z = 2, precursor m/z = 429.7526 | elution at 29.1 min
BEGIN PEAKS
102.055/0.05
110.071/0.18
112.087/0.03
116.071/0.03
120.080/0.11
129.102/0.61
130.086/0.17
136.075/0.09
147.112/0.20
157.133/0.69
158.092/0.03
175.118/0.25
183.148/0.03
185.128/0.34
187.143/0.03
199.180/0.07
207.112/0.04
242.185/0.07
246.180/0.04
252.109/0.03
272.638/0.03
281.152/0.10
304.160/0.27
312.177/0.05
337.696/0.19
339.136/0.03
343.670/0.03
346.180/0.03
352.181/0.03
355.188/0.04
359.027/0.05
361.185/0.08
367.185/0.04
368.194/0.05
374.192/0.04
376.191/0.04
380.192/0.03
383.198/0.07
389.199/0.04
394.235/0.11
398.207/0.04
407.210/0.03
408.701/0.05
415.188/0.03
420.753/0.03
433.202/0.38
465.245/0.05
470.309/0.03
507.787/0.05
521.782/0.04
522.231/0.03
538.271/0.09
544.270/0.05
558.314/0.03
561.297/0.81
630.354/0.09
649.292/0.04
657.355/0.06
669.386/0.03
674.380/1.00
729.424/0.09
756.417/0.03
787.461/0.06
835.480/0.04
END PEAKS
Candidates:
1. ALLKEER - probable
Modified residues: none
Chemical formula: C37H67N11O12
Precursor mass error: -7.5 ppm
Share of listed intensity explained: 60%
Backbone bonds with an ion: 6 of 6
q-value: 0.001
Source protein: Arginine repressor (argR, Q9KUT4)
Taxon: Vibrio cholerae
Precursor neutral mass: 857.491 Da
Assignments: 102.055: immonium E; 112.087: immonium R-NH3; 157.133: a2; 158.092: y1-NH3; 175.118: y1; 185.128: b2; 242.185: int(LK); 272.638: y4-NH3²⁺; 281.152: y4²⁺; 304.160: y2; 337.696: y5²⁺; 394.235: y6²⁺; 415.188: y3-H2O; 420.753: parent-H2O²⁺; 433.202: y3; 544.270: y4-NH3; 561.297: y4; 657.355: y5-NH3; 674.380: y5; 787.461: y6

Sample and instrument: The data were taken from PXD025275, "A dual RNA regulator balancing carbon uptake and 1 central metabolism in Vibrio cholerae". organism=Vibrio cholerae O1 biovar El Tor str. N16961. Sample conditions: material: cell lysate immunoprecipitate; genotype: wild type with SPA-tagged vcdP over-expression plasmid; treatment: anti-FLAG pull-down; medium: LB; time: mid-log phase. Proteolysis: trypsin. Fragmentation was carried out by HCD, with Q Exactive Plus as the instrument.